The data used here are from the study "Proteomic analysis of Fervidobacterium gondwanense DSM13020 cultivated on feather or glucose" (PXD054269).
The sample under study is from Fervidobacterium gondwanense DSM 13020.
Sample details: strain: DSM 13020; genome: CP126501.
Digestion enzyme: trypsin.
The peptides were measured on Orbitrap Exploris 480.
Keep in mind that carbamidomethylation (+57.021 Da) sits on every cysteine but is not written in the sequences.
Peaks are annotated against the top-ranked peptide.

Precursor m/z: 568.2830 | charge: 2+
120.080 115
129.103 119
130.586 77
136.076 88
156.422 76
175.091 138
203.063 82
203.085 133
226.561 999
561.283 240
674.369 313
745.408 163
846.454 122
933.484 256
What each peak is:
- a2, 175.091
- b2, 203.085
- y5, 561.283
- y6, 674.369
- y7, 745.408
- y8, 846.454
- y9, 933.484
Proposed sequence: MASTAISPMAR (very high)
Modified residues: none
Chemical formula: C46H82N14O15S2
Precursor error: -1.0 ppm
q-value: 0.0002
Protein match: EDD domain protein, DegV family (SAMN02745226_00466, A0A1M7S4I0)
Organism: Fervidobacterium gondwanense
Observed mass: 1134.551 Da